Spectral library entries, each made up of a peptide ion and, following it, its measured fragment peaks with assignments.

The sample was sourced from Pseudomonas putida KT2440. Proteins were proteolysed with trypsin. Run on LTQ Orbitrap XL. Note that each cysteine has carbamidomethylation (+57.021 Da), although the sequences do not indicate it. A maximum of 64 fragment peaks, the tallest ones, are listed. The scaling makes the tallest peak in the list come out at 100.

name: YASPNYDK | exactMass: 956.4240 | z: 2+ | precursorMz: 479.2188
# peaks
67.578,21;
72.081,2;
84.081,13 = immonium K-NH3;
86.097,32;
115.086,5;
129.102,42 = y1-H2O;
136.075,100 = immonium Y;
143.082,5;
143.118,13;
147.113,10 = y1;
204.134,6;
207.112,60 = a2;
218.149,20;
235.107,27 = b2;
353.164,2 = y6-H2O^2;
408.252,5;
443.771,5;
539.248,2 = y4;
574.322,9;
636.295,18 = y5;
702.414,18;
723.328,30 = y6;
794.367,9 = y7;
815.486,2
Certainty: high